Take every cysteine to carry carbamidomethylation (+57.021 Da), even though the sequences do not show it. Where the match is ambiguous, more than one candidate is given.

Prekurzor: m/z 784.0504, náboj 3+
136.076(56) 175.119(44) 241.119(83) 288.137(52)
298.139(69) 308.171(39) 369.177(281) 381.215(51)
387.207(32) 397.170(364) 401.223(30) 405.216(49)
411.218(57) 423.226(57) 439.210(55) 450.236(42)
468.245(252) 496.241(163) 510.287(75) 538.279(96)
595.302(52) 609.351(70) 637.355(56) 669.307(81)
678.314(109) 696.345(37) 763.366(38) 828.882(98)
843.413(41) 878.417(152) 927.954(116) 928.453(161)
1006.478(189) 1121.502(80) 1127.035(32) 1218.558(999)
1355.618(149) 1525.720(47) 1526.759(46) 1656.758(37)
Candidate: VDN(-nh3)LAVVMGLHPDYFTSFWR - 0.70
Peak labels:
136.076(56)(immonium Y) 175.119(44)(y1) 241.119(83)(?) 288.137(52)(internal VMG)
298.139(69)(?) 308.171(39)(internal GLH) 369.177(281)(?) 381.215(51)(internal N(-nh3)LAV)
387.207(32)(internal VVMG) 397.170(364)(internal DN(-nh3)LA) 401.223(30)(internal AVVM) 405.216(49)(?)
411.218(57)(?) 423.226(57)(?) 439.210(55)(internal MGLH) 450.236(42)(?)
468.245(252)(a5) 496.241(163)(b5) 510.287(75)(?) 538.279(96)(?)
595.302(52)(b6) 609.351(70)(?) 637.355(56)(?) 669.307(81)(y10-H2O++)
678.314(109)(y10++) 696.345(37)(y5) 763.366(38)(y12++) 828.882(98)(y13++)
843.413(41)(y6) 878.417(152)(b16++) 927.954(116)(y15++) 928.453(161)(y15++ 13C)
1006.478(189)(y7) 1121.502(80)(y8) 1127.035(32)(?) 1218.558(999)(y9)
1355.618(149)(y10) 1525.720(47)(y12) 1526.759(46)(?) 1656.758(37)(y13)

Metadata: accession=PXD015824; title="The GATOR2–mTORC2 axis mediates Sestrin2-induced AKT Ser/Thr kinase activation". The sample derives from Homo sapiens. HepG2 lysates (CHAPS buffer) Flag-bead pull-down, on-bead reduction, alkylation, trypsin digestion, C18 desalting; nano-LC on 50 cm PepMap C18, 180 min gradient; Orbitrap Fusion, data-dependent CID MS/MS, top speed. Experimental condition: strain: HepG2; material: cell lysate; extract: anti-Flag pull-down; time: 24 h after adenovirus. For digestion, trypsin was used. Acquisition details: instrument Orbitrap Fusion, fragmentation HCD.